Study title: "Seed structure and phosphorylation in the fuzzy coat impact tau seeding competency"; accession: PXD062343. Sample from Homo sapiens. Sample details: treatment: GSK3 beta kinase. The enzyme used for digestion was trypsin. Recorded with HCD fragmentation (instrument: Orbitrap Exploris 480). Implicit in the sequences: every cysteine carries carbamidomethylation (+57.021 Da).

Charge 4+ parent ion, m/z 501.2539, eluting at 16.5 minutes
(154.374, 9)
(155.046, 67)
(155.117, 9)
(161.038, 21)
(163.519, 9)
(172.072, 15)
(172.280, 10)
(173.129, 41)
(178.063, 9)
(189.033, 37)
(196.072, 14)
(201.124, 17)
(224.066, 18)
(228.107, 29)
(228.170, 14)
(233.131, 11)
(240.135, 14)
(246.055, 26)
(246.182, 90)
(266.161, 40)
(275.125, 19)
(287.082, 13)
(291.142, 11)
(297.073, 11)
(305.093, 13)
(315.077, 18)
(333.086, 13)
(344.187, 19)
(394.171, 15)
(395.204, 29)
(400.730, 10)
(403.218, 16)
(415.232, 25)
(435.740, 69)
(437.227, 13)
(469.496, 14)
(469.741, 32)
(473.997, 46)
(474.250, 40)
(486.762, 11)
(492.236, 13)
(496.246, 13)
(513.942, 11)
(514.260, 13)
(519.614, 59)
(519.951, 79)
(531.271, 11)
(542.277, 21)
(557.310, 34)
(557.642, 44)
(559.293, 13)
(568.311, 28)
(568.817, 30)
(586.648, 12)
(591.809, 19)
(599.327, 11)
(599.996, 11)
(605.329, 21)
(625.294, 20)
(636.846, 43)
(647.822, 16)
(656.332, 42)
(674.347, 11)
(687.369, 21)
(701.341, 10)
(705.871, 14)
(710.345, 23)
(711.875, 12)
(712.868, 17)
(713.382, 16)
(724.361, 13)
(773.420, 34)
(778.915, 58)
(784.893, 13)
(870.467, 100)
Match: (fo)-CGSLGNIHHKPGGGQVEVK (likely); alternatively CGS(fo)LGNIHHKPGGGQVEVK (unlikely)
Observed mass: 2000.986 Da
Annotation for the leading candidate: 161.038 a1 | 172.072 GGG internal | 189.033 b1 | 228.170 y2-H2O | 246.055 b2 | 246.182 y2 | 305.093 a3 | 315.077 b3-H2O | 333.086 b3 | 403.218 HHK internal | 435.740 y9(2+) | 519.614 y15(3+) | 519.951 y15(3+) M+1 | 557.310 y16(3+) | 557.642 y16(3+) M+1 | 568.311 y11(2+) | 568.817 y11(2+) M+1 | 605.329 y18(3+) | 636.846 y12(2+) | 773.420 y8 | 778.915 y15(2+) | 870.467 y9